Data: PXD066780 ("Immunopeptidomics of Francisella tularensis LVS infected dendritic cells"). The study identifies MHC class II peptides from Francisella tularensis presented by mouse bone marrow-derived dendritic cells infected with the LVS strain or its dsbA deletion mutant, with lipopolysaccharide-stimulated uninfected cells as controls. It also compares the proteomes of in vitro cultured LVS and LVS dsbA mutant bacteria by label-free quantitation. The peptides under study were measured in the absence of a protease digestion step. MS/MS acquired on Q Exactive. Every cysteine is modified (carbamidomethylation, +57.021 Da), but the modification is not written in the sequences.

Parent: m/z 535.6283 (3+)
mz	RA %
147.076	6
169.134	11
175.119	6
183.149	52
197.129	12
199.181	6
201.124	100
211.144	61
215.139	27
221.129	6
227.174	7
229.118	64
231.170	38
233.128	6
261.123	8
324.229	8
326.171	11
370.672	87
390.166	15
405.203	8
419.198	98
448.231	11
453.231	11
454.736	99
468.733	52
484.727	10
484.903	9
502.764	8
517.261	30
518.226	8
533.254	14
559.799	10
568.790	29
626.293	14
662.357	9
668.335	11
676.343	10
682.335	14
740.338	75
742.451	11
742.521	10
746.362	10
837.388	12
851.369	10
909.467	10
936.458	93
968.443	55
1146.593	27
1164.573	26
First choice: VEPYEVHNPVPLIV 90%
Mods: none
Monoisotopic mass: 1603.8610 Da
Share of listed intensity explained: 33%
Stretches of unproven order: V1-E2, Y4-N8, P11-L12, I13-V14
Fragment ions: 201.124 (a2); 229.118 (b2); 231.170 (y2); 324.229 (PLI internal); 326.171 (b3); 390.166 (EPY internal); 448.231 (VHNP internal); 484.727 (b8²⁺); 533.254 (b9²⁺); 626.293 (PYEVH internal); 740.338 (PYEVHN internal); 968.443 (b8); 1164.573 (b10)